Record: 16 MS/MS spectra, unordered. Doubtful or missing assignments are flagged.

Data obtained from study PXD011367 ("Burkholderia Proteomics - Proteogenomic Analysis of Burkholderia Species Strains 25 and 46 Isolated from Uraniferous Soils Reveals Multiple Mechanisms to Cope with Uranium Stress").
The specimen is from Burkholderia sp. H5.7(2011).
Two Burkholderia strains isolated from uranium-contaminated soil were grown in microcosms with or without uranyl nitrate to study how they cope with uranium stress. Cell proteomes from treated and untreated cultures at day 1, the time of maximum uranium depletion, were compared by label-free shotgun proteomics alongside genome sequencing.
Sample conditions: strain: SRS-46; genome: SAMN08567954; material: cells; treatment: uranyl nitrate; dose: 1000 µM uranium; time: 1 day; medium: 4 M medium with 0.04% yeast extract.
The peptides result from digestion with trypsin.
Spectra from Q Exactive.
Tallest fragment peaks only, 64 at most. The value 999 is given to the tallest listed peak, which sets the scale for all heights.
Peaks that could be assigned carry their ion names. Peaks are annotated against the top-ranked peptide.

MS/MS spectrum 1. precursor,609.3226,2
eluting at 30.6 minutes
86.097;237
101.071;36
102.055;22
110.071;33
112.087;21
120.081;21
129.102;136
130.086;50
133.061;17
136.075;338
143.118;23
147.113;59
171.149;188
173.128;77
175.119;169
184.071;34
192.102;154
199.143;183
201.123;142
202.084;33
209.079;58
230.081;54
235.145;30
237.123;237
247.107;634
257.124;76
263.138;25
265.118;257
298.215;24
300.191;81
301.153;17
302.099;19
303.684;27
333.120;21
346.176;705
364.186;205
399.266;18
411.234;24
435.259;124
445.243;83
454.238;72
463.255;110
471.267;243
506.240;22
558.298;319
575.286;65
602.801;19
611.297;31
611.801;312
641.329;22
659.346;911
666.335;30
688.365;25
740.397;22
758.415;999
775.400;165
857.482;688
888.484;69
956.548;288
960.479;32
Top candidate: unassigned
Measured neutral mass: 1216.631 Da

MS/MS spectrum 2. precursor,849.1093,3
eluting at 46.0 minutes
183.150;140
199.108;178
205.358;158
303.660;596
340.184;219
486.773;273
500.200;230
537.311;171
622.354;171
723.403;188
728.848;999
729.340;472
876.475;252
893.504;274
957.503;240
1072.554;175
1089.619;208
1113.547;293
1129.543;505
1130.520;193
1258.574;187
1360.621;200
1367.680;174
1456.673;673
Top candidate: no reliable match
Measured neutral mass: 2544.306 Da

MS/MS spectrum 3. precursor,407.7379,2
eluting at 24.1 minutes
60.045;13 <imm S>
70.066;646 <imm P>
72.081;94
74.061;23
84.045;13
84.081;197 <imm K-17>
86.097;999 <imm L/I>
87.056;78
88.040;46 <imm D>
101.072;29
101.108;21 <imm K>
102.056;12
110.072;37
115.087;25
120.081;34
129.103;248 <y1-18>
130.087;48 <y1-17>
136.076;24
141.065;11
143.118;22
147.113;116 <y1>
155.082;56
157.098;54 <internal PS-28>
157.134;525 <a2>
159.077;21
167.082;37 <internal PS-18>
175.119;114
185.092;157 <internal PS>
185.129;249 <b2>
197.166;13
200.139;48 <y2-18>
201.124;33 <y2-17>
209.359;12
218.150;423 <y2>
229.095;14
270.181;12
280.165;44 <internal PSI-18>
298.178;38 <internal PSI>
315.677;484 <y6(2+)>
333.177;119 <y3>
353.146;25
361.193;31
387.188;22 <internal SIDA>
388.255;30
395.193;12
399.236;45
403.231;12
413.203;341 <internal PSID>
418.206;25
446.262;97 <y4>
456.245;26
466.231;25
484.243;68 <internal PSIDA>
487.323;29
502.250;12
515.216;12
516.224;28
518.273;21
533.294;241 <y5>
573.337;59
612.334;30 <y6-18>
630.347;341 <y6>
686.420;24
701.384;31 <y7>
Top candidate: LAPSIDAK
Estimated confidence: 50%
Alternative assignments: LAPSLDAK - 50%
The sequence fits with Ile and with Leu.
Measured neutral mass: 813.461 Da

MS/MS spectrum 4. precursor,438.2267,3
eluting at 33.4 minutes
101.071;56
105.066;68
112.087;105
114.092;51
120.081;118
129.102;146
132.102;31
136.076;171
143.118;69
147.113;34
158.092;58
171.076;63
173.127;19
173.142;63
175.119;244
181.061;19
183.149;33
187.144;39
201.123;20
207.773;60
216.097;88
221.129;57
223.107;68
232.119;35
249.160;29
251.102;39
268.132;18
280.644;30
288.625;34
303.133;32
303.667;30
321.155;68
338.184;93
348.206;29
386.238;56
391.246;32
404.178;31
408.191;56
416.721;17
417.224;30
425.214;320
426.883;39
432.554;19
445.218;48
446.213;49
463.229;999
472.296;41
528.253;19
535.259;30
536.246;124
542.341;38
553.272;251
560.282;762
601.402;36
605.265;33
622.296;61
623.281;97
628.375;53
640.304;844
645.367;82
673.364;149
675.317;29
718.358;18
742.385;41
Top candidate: no confident match
Measured neutral mass: 1311.658 Da

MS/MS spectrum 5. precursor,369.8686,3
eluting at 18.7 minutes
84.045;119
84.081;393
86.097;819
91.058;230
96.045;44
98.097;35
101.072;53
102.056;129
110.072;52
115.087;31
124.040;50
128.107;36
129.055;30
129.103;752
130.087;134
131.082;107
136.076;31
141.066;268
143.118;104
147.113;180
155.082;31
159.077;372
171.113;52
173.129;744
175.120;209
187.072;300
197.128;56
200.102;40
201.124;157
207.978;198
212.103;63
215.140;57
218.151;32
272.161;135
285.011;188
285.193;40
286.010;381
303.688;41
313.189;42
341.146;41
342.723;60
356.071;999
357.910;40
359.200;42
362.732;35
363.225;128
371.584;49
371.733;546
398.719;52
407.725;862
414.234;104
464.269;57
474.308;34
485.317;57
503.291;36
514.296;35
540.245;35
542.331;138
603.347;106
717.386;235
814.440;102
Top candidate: no confident match
Measured neutral mass: 1106.584 Da

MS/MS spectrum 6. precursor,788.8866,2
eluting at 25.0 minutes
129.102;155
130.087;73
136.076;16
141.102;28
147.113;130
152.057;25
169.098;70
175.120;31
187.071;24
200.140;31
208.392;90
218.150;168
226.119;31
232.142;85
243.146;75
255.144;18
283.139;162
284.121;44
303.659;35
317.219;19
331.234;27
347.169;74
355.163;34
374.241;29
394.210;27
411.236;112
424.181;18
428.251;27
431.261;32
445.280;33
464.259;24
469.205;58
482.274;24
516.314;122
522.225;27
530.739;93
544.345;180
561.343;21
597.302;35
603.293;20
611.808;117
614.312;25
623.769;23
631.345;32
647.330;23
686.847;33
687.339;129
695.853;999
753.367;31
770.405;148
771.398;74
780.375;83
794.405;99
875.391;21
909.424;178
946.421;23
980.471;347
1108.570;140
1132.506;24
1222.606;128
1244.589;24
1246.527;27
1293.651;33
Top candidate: unknown
Measured neutral mass: 1575.759 Da

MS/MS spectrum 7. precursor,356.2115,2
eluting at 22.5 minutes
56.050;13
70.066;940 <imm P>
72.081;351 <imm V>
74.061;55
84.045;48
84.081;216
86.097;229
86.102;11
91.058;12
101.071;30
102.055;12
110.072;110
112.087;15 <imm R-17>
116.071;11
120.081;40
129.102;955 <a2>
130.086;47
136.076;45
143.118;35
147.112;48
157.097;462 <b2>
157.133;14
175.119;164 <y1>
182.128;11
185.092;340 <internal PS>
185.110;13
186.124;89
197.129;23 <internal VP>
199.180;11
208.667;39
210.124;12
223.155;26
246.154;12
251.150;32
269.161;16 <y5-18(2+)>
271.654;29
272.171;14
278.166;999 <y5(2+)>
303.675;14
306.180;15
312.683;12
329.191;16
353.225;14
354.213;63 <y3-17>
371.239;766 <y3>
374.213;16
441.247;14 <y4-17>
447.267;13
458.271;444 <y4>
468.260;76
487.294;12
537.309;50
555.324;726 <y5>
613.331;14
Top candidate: GVPSPVR
Estimated confidence: 50%
Alternative assignments: something unlisted - 50%
Measured neutral mass: 710.408 Da

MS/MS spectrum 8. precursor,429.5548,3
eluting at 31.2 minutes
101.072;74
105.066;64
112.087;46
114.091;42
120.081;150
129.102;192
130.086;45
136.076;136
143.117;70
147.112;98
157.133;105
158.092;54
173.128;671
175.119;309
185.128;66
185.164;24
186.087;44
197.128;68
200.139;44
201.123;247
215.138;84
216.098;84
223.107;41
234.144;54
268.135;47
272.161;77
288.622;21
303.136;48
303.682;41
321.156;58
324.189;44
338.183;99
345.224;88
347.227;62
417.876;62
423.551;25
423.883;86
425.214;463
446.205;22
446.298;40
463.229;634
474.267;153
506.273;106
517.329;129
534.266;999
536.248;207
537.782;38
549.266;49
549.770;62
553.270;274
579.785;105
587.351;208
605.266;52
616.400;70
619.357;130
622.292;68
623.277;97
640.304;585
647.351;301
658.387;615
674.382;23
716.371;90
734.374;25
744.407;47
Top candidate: none found
Measured neutral mass: 1285.643 Da

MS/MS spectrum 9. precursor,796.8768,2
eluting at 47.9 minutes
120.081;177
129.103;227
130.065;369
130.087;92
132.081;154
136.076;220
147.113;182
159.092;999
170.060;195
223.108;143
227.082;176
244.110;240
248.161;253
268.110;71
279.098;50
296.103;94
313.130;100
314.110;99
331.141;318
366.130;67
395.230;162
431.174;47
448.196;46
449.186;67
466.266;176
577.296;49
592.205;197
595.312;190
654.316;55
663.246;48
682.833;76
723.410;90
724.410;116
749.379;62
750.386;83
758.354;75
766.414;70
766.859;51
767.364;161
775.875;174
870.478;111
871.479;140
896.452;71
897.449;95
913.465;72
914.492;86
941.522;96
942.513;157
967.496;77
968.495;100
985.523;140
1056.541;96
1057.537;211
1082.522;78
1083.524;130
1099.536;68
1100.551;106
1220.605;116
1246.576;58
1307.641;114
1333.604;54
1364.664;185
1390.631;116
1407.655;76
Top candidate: unknown
Measured neutral mass: 1591.739 Da

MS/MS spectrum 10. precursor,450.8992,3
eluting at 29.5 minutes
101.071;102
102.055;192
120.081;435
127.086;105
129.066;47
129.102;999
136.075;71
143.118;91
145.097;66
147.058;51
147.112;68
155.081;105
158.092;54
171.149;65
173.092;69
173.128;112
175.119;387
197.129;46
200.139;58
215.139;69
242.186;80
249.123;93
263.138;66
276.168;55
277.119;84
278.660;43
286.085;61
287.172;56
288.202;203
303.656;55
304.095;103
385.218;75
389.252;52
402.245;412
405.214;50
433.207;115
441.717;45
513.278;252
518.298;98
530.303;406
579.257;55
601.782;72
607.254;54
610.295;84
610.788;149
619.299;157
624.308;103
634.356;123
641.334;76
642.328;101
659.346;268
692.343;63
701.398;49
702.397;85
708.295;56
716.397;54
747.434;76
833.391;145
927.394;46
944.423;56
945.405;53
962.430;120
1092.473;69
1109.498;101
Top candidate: not identified
Measured neutral mass: 1349.676 Da

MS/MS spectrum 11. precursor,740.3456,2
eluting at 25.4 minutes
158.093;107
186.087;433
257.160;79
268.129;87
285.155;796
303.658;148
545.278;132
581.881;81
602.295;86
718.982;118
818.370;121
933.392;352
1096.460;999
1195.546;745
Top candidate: none found
Measured neutral mass: 1478.677 Da

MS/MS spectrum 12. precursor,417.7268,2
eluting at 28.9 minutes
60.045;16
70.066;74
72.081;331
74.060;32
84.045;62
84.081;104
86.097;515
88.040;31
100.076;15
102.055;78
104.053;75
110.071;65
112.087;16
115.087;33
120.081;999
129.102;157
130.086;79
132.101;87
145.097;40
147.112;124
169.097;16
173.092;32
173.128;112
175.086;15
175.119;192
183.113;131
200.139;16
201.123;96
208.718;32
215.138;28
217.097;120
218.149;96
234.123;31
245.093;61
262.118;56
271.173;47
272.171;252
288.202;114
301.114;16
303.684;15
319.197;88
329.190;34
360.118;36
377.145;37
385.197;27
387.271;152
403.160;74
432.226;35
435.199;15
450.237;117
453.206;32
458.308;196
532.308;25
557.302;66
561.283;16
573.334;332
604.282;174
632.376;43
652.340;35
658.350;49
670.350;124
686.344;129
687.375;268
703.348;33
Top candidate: unknown
Measured neutral mass: 833.439 Da

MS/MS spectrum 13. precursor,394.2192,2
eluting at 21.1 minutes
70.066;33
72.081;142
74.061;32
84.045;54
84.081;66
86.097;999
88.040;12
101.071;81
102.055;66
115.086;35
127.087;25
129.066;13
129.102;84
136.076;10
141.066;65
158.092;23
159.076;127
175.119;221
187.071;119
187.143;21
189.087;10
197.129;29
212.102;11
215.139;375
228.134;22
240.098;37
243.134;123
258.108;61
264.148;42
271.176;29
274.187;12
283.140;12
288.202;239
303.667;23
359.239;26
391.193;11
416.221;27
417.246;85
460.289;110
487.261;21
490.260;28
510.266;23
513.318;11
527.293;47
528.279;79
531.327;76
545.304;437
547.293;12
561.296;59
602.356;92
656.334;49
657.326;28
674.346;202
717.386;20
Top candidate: unidentified
Measured neutral mass: 786.424 Da
Some peaks fit a peptide that may have been co-isolated: AGVAVTDR, charge 2, m/z 394.72; its peaks: 129.066: b2, 175.119: y1, 228.134: b3, 391.193: y3, 490.260: y4, 561.296: y5, 717.386: y7

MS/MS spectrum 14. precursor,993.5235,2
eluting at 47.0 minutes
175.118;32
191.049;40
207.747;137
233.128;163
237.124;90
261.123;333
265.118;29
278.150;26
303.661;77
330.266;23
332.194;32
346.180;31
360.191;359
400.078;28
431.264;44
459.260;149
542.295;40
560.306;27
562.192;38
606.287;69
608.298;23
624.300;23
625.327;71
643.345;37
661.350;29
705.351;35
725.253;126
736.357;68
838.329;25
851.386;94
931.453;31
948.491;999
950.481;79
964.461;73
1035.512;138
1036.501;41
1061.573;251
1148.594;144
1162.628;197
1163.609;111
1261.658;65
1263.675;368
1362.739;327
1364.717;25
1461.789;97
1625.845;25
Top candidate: not identified
Measured neutral mass: 1985.032 Da

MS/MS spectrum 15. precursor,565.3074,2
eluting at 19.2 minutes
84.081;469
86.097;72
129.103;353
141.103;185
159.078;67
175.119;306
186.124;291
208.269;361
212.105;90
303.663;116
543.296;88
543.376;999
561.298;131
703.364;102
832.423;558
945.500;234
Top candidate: no confident match
Measured neutral mass: 1128.600 Da

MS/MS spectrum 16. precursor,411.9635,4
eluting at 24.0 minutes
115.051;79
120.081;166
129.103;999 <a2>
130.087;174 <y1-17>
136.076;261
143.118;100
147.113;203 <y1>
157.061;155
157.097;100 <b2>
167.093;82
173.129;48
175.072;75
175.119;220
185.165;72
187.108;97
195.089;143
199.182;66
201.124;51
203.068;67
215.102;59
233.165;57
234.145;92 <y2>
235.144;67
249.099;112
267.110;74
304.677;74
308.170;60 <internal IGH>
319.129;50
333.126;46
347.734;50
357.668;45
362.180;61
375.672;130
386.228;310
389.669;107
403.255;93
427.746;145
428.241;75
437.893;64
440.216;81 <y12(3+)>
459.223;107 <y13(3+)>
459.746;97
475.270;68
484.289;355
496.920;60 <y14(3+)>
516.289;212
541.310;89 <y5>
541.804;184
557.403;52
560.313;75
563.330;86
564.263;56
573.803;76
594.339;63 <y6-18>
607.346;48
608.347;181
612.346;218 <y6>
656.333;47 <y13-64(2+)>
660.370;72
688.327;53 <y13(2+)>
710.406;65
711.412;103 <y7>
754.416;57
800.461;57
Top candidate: GVIGHEM[+15.9949]GHVALGHSK
Estimated confidence: 85%
Alternative assignments: something unlisted - 15%
Modified residues: oxidation on M7 | Chemical formula: C70H113N23O21S | Theoretical neutral mass: 1643.8202 Da | Matched intensity: 33% | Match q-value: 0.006 | Measured neutral mass: 1643.825 Da | Stretches of unproven order: G1-V2, H5-H9, L12-H14